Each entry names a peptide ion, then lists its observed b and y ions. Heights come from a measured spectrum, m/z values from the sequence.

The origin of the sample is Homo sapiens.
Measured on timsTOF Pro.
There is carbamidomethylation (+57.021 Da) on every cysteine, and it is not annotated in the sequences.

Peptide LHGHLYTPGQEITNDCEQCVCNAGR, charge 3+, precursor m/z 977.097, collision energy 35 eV
303.178	642	y3
445.231	542	b4
552.783	780	b10 2+
558.315	774	b5
577.251	476	y5
617.304	780	b11 2+
676.320	780	y6
721.378	827	b6
724.370	906	b13 2+
741.780	324	y12 2+
792.303	721	y13 2+
822.426	324	b7
836.350	503	y7
838.905	615	b15 2+
964.409	503	y8
976.500	437	b9
983.442	688	b17 2+
1054.433	238	y18 2+
1093.451	503	y9
1104.558	311	b10
1233.601	324	b11
1253.482	490	y10
1314.057	999	b22 2+
1368.509	60	y11
1447.733	582	b13
1482.552	337	y12

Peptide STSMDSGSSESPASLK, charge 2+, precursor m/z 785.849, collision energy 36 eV
260.197	999	y2
418.266	315	y4
515.319	834	y5
602.351	464	y6
609.218	220	b6
731.393	268	y7
818.425	322	y8
905.457	629	y9
962.479	378	y10
1049.511	826	y11
1056.379	268	b11
1164.538	448	y12

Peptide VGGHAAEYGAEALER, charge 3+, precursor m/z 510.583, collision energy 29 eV
417.246	518	y3
422.215	287	b5
488.283	538	y4
493.252	350	b6
617.325	999	y5
622.294	338	b7
688.362	338	y6
745.384	613	y7
842.379	426	b9
908.447	215	y8
913.416	259	b10
1037.490	290	y9

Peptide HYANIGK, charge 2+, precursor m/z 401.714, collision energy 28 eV
301.130	819	b2
372.167	717	b3
486.210	999	b4
599.294	273	b5
665.362	785	y6

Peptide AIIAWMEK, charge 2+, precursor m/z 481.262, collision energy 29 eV
298.213	207	b3
369.250	274	b4
407.196	375	y3
593.275	831	y4
664.312	999	y5
777.396	437	y6

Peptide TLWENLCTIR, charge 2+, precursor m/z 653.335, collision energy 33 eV
215.139	992	b2
389.251	684	y3
401.218	581	b3
530.261	370	b4
549.281	999	y4
662.365	315	y5
757.388	595	b6
776.408	828	y6
905.451	897	y7
1091.530	616	y8
1204.614	472	y9

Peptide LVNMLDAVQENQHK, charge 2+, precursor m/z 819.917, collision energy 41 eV
213.160	999	b2
284.172	484	y2
327.203	484	b3
458.243	257	b4
526.273	807	y4
571.327	646	b5
655.316	343	y5
686.354	242	b6
757.391	474	b7
783.374	737	y6
856.460	313	b8
882.443	752	y7
953.480	237	y8
1068.507	636	y9
1113.561	308	b10
1181.591	333	y10
1227.604	278	b11
1312.631	494	y11
1426.674	383	y12
1492.721	126	b13

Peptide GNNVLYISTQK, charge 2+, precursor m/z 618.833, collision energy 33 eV
286.115	228	b3
376.219	455	y3
385.183	349	b4
463.251	330	y4
498.267	98	b5
576.335	999	y5
739.398	432	y6
774.414	404	b7
852.483	520	y7
861.446	288	b8
951.551	469	y8
1065.594	265	y9

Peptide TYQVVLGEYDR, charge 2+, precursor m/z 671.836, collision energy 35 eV
393.177	576	b3
492.245	474	b4
582.252	581	y4
639.273	542	y5
752.357	361	y6
851.426	999	y7
950.494	711	y8
1078.553	378	y9

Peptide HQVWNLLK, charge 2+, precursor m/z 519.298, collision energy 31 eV
266.125	621	b2
365.193	243	b3
373.281	314	y3
487.324	285	y4
551.273	282	b4
665.315	999	b5
673.403	78	y5
772.472	175	y6
778.399	136	b6
891.484	285	b7
900.530	596	y7

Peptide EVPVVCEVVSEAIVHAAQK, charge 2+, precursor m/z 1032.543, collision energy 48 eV
554.305	999	y5
653.373	777	y6
684.339	980	b6
813.381	620	b7
837.494	518	y8
912.450	666	b8
966.537	472	y9
1011.518	176	b9
1053.569	462	y10
1152.637	314	y11
1251.706	888	y12
1298.630	407	b12
1380.748	638	y13